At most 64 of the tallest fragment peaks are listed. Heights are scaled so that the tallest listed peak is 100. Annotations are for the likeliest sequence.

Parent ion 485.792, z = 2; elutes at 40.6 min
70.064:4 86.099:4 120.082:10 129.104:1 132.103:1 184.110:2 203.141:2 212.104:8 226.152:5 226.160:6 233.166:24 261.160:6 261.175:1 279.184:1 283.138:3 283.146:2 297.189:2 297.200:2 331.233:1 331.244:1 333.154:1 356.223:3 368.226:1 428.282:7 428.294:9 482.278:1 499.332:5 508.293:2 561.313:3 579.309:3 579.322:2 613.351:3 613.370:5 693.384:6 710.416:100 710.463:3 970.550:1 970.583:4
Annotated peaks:
y_1 +L: 132.103
y_2 +A: 203.141
y_3 +K: 331.233
y_4 +P: 428.282
y_5 +A: 499.332
y_6 +N: 613.370
y_7 +P: 710.416
b_2 +FL: 261.160
y_7-17: 693.384
a_2: 233.166
int(PN-28): 184.110
int(PN): 212.104
int(PNAPK): 508.293
imm P: 70.064
imm L/I: 86.099
imm F: 120.082
Best hit: FLPNAPKAL
How sure: 0.99
Monoisotopic mass: 969.5648 Da | Backbone bonds with an ion: 7 of 8 | From protein: ATP-dependent RNA helicase DDX1 (DDX1, Q92499) | Position in protein: 282-290 | Organism: Homo sapiens | Residues whose order the peaks leave open: F1-L2

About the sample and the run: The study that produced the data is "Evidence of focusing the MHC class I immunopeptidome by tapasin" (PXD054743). The sample derives from Homo sapiens. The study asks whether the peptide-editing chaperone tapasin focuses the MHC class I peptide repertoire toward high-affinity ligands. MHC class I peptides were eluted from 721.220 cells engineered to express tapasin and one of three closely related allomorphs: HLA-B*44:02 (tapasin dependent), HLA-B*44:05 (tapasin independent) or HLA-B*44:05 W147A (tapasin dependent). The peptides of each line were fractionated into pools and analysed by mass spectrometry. Sample details: strain: LCL 721.220; material: B-lymphoblast cell line; genotype: HLA-B*44:05 with tapasin; extract: MHC class I immunoaffinity purified peptides, acid eluted; fraction: 6. Enzyme field: none; sample not digested. Analysis was carried out on TripleTOF 5600.